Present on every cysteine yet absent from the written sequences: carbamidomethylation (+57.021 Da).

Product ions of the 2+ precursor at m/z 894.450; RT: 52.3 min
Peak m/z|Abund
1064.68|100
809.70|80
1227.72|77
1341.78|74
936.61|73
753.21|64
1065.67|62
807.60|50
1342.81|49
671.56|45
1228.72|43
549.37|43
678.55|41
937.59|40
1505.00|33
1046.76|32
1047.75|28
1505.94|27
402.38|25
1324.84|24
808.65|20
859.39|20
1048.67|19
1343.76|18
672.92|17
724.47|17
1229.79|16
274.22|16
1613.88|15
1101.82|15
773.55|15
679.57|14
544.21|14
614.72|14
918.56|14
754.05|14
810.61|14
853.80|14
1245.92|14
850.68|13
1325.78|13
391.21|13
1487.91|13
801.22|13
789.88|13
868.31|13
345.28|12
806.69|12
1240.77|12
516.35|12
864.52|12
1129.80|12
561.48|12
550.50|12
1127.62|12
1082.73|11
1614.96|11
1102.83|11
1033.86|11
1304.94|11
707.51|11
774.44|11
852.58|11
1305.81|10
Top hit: AVLYNYQEEEFKVR [99%]
PTMs: none; Molecular formula: C82H122N20O25; Calculated monoisotopic mass: 1786.8890 Da; Explained intensity: 68%; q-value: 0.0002; Residues the ladder does not order: A1-V2
Interpreted peaks: 274.22 is y2 | 402.38 is y3 | 549.37 is y4 | 550.50 is y4 M+1 | 561.48 is b5 | 614.72 is y9²⁺ | 671.56 is y10²⁺ | 678.55 is y5 | 679.57 is y5 M+1 | 707.51 is b6-NH3 | 724.47 is b6 | 753.21 is y11²⁺ | 807.60 is y6 | 808.65 is y6 M+1 | 809.70 is y12²⁺ | 852.58 is b7 | 918.56 is y7-H2O | 936.61 is y7 | 937.59 is y7 M+1 | 1064.68 is y8 | 1065.67 is y8 M+1 | 1227.72 is y9 | 1228.72 is y9 M+1 | 1341.78 is y10 | 1342.81 is y10 M+1 | 1505.00 is y11 | 1505.94 is y11 M+1 | 1613.88 is b13 | 1614.96 is b13 M+1

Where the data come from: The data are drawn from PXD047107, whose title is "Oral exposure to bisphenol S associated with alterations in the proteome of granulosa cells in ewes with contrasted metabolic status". The biological source of the sample is Ovis aries. Digested with trypsin. Acquired on LTQ Orbitrap Velos. Fragments were measured at unit resolution, so match them within 0.5 m/z.